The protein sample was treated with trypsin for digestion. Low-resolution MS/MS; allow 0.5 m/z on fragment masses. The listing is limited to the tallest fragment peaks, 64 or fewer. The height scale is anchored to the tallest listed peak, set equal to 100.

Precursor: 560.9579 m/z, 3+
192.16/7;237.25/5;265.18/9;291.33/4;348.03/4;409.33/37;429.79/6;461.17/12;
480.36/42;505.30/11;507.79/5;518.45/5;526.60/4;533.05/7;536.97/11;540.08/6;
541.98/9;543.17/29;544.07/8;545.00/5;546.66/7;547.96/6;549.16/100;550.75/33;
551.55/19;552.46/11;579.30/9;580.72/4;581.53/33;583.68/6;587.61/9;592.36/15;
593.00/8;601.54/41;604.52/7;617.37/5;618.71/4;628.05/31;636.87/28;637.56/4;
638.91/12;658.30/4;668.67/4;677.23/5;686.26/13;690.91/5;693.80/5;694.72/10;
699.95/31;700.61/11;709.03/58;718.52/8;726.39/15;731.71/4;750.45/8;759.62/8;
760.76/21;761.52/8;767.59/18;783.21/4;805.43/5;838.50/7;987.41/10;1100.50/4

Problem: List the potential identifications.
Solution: YTTIHIEELTAYAR
Certainty: 99%

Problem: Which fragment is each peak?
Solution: y3 +YAR = 409.33; y4 +A = 480.36; y5 +T = 581.53; y5^2 = 291.33; y6 +L = 694.72; y12^2 = 709.03; y13^2 +T = 759.62; b2 +YT = 265.18; b7^2 = 429.79; b8 +E = 987.41; b9 +L = 1100.50; b9^2 = 550.75; b10^2 +T = 601.54; b11^2 +A = 636.87; b12^2 +Y = 718.52; y12-18^2 = 699.95; y13-18^2 = 750.45; b9-18^2 = 541.98; b10-18^2 = 592.36; b11-18^2 = 628.05; a2 = 237.25

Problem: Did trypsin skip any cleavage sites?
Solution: There are none.

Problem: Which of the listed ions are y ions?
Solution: y3, y4, y5, y6, y12 and y13.

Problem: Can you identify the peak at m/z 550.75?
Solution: m/z 550.75 is b9^2: the first 9 residues (YTTIHIEEL), charge 2+.